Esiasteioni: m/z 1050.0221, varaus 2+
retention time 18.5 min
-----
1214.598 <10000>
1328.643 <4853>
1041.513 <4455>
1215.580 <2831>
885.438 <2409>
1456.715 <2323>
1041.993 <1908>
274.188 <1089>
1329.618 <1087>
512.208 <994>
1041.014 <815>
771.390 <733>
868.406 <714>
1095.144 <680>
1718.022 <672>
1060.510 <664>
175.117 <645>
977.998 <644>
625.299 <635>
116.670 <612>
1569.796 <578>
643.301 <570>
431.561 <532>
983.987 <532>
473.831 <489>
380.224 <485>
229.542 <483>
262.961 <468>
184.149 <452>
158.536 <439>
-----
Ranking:
  NEQGTLKNPGTENEAIEVR | 0.90
Formula: C86H143N27O34
Precursor error: +0.3 ppm
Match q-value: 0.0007
Observed mass: 2098.030 Da
Residues whose order the peaks leave open: N1-T5, P9-G10, T11-E17
Peaks accounted for:
1214.598  y11
1328.643  y12
1041.513  precursor-NH3^2
885.438  b8
1456.715  y13
274.188  y2
512.208  b5-H2O
1041.014  precursor-H2O^2
771.390  b7
868.406  b8-NH3
1060.510  y9
175.117  y1
625.299  b6-H2O
1569.796  y14
643.301  b6
983.987  y18-H2O^2

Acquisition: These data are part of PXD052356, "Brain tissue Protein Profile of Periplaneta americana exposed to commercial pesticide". The sample was obtained from Periplaneta americana. Proteome of brain tissue from American cockroaches killed by exposure to a commercial pesticide (Laxman Rekha) was profiled to identify proteins expressed under pesticide stress. A single pooled brain lysate from treated insects was analysed. Recorded for this sample: material: brain tissue; treatment: commercial pesticide (Laxman Rekha). Digestion of the proteins employed trypsin. Precursors were fragmented using HCD; instrument: Q Exactive.